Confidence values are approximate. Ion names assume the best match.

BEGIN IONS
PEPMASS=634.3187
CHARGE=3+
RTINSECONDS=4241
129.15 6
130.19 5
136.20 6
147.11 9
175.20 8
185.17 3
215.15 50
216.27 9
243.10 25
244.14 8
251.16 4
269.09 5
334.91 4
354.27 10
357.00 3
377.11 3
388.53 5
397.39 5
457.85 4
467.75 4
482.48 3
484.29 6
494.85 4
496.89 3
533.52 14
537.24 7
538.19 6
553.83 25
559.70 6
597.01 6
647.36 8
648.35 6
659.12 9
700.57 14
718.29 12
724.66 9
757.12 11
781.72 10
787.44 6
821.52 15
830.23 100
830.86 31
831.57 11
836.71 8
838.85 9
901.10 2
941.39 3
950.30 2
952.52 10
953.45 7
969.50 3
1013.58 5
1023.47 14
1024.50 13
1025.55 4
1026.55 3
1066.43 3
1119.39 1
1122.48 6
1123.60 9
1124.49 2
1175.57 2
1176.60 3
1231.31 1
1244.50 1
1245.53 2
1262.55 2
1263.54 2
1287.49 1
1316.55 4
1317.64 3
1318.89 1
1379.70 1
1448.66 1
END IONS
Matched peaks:
y1	147.11
y3	397.39
y4	484.29
y5	647.36
y6	718.29
y8	952.52
y9	1023.47
y10	1122.48
y11	1316.55
y11²⁺	659.12
y12²⁺	724.66
y13²⁺	781.72
y14²⁺	830.23
y14³⁺	553.83
b2	243.10
b14²⁺	821.52
y1-H2O	129.15
y8-H2O²⁺	467.75
b12-H2O²⁺	700.57
a2	215.15
Imm-Y	136.20
y8 13C	953.45
y11 13C	1317.64
Interpretation: IEPNMH[Carbamidomethyl]VASFAYSHIK
Match confidence: 85%
Competing matches: another sequence or form, probability 15%
Mods: carbamidomethylation on H6 | Calculated monoisotopic mass: 1899.9302 Da | Precursor mass error: +2.2 ppm | Intensity explained: 57% | Bonds covered: 13 of 15 | Measured neutral mass: 1899.934 Da | Order not shown by the fragments: I1-E2, S9-F10

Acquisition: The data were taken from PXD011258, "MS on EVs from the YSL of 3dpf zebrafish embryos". Organism: Danio rerio. Conditions of this sample: material: extracellular vesicles. The proteins were cleaved with trypsin. Mass spectrometer LTQ Orbitrap, fragmentation HCD. Expect fragment mass errors of up to 0.5 m/z.